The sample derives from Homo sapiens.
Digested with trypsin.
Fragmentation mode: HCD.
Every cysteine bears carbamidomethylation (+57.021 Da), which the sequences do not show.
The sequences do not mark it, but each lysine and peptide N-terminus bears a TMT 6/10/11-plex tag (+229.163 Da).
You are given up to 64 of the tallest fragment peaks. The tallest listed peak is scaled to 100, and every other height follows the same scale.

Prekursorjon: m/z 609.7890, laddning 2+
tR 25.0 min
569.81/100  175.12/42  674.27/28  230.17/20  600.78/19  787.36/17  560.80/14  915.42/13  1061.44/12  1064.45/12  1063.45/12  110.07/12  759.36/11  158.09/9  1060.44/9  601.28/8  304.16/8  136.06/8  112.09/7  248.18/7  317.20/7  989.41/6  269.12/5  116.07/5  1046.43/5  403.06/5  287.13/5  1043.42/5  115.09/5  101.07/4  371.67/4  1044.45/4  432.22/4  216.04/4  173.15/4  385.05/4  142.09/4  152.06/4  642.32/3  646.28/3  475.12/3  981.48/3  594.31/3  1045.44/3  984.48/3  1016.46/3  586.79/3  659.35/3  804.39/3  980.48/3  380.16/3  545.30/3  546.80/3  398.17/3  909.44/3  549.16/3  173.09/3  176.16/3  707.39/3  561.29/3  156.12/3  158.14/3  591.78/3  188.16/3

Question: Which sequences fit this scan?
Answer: SY(ph)NLQER
ID confidence: 99%
Other contenders: none

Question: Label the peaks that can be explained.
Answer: y1+ at 175.12, b3+ at 674.27, tag ion at 230.17, p-H2O++ at 600.78, b4+ at 787.36, p-H3PO4++ at 560.80, b5+ at 915.42, a4+ at 759.36, y1-NH3+ at 158.09, p-NH3++ at 601.28, y2+ at 304.16, imm. R-NH3 at 112.09, b1+ at 317.20, y2-NH3+ at 287.13, imm. Q at 101.07, b6+ at 1044.45, y3+ at 432.22, imm. Y(ph) at 216.04, y5-NH3+ at 642.32, a3+ at 646.28, a6+ at 1016.46, y5+ at 659.35, y4+ at 545.30

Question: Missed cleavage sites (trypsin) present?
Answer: Zero.

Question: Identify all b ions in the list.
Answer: b1, b3, b4, b5 and b6.

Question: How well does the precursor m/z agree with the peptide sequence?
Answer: theoretical_mz=609.7895; error=-0.8 ppm.

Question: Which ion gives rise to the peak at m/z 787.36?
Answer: m/z 787.36: b4+, the first 4 residues (SYNL), charge 1+.